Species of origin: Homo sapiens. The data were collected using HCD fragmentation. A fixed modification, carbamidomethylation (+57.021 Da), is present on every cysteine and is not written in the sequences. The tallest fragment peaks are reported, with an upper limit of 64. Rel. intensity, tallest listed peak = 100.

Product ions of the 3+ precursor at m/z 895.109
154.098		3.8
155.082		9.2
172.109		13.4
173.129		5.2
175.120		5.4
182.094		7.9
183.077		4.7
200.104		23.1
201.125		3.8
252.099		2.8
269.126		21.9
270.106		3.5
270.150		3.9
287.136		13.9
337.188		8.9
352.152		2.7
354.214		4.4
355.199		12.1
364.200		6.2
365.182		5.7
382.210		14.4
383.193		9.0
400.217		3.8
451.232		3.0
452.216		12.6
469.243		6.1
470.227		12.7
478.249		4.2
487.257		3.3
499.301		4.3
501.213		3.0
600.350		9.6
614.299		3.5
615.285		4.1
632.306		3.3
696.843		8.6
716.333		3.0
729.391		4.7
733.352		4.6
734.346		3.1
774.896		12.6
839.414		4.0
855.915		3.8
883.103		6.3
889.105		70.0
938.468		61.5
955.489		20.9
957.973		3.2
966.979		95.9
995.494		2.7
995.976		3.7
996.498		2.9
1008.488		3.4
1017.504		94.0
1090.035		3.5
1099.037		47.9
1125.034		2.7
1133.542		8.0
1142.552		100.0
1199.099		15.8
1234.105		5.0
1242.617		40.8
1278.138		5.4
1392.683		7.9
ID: QASISYTGPTERPPNEPEETPVQR
Probability correct: 99%
Modifications: none; Elemental formula: C114H179N33O42; Monoisotopic mass: 2682.2885 Da; Backbone bonds with an ion: 16 of 23; Precursor neutral mass: 2682.305 Da; Residues the ladder does not order: P9-T10, P13-E16, P17-E18, P21-Q23
Labelled peaks: 155.08 int. GP, 172.11 a2, 173.13 int. SI-CO, 175.12 y1, 182.09 b2-H2O, 183.08 b2-NH3, 200.10 b2, 201.13 int. SI, 269.13 b3-H2O, 270.11 b3-NH3, 287.14 b3, 352.15 int. SYT, 382.21 b4-H2O, 383.19 b4-NH3, 400.22 b4, 469.24 b5-H2O, 470.23 b5-NH3, 478.25 y8++, 487.26 b5, 499.30 y4, 600.35 y5, 632.31 b6-H2O, 696.84 y12++, 729.39 y6, 733.35 b7-H2O, 734.35 b7-NH3, 774.90 y13++, 839.41 y14++, 855.92 b16-H2O++, 889.11 precursor-H2O+++, 938.47 y16++, 955.49 y8, 957.97 y17-H2O++, 966.98 y17++, 1017.50 y18++, 1090.04 y19-H2O++, 1099.04 y19++, 1133.54 y20-H2O++, 1142.55 y20++, 1199.10 y21++, 1234.11 y22-NH3++, 1242.62 y22++, 1278.14 y23++, 1392.68 y12